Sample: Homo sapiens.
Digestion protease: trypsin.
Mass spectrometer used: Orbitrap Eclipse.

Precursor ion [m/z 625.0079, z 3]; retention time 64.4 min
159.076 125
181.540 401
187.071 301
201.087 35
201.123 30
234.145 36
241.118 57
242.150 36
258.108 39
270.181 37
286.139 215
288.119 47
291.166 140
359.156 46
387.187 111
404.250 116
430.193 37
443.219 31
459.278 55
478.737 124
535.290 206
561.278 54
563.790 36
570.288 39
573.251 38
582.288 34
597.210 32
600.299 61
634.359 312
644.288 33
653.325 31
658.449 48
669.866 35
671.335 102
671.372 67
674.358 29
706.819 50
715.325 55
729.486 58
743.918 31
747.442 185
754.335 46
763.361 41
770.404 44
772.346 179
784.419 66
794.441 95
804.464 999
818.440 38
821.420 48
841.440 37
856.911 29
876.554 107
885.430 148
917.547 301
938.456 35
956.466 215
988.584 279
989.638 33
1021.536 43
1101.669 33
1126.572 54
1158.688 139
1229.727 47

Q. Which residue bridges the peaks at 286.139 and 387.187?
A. Here the gap is 101.048, a match for threonine (T) with its residue mass of 101.048.

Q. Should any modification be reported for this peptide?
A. No, nothing to report.

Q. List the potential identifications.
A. DAVTGEAAGLALGLVMLGSK (firm, 99%)

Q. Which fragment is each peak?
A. 804.464 (y8) | 634.359 (y6) | 917.547 (y9) | 187.071 (b2) | 988.584 (y10) | 956.466 (b11) | 286.139 (b3) | 535.290 (y5) | 747.442 (y7) | 772.346 (b9) | 885.430 (b10) | 291.166 (y3) | 1158.688 (y12) | 159.076 (a2) | 404.250 (y4) | 387.187 (b4) | 794.441 (y17 2+) | 459.278 (y9 2+) | 715.325 (b8) | 1126.572 (b13) | 1229.727 (y13) | 288.119 (TGE internal) | 359.156 (TGEA internal) | 754.335 (b9-H2O) | 258.108 (GEA internal) | 573.251 (b6) | 270.181 (GLV internal) | 242.150 (AGL internal) | 234.145 (y2) | 201.087 (EA internal) | 938.456 (b11-H2O) | 644.288 (b7) | 1101.669 (y11) | 743.918 (y16 2+) | 201.123 (VT internal)

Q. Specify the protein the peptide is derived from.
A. 26S proteasome non-ATPase regulatory subunit 1 (PSMD1, Q99460), residues 505 to 524.

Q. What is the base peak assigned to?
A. m/z 804.464: y8, the last 8 residues (GLVMLGSK), charge 1+.

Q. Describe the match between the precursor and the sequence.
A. Expected m/z 625.0082; deviation -0.4 ppm.